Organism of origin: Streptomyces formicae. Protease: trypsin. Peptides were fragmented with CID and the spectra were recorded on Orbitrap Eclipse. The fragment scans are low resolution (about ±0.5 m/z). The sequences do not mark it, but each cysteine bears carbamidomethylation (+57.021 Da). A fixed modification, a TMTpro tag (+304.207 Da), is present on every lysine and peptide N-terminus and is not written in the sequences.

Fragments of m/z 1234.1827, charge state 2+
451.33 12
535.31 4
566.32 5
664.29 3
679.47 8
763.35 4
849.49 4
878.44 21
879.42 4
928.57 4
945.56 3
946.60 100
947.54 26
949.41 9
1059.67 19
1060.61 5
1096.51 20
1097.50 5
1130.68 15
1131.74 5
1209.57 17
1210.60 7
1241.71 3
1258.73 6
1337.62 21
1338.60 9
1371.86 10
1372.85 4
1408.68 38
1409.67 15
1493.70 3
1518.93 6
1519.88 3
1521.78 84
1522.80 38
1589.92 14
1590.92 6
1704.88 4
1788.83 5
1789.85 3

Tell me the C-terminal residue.
Residue: lysine (K).

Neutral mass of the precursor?
The expression (m/z − 1.00728) × 2 evaluates to 2466.351 Da.

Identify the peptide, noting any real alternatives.
- DDEVDAFLQALPGILDK | very high, 99%

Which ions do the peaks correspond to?
451.33 (y1), 535.31 (b2), 566.32 (y2), 664.29 (b3), 679.47 (y3), 763.35 (b4), 849.49 (y5), 878.44 (b5), 879.42 (b5 M+1), 928.57 (y6-H2O), 946.60 (y6), 947.54 (y6 M+1), 949.41 (b6), 1059.67 (y7), 1060.61 (y7 M+1), 1096.51 (b7), 1097.50 (b7 M+1), 1130.68 (y8), 1131.74 (y8 M+1), 1209.57 (b8), 1210.60 (b8 M+1), 1241.71 (y9-NH3), 1258.73 (y9), 1337.62 (b9), 1338.60 (b9 M+1), 1371.86 (y10), 1372.85 (y10 M+1), 1408.68 (b10), 1409.67 (b10 M+1), 1493.70 (a11), 1518.93 (y11), 1519.88 (y11 M+1), 1521.78 (b11), 1522.80 (b11 M+1), 1589.92 (y12), 1704.88 (y13), 1788.83 (b14), 1789.85 (b14 M+1)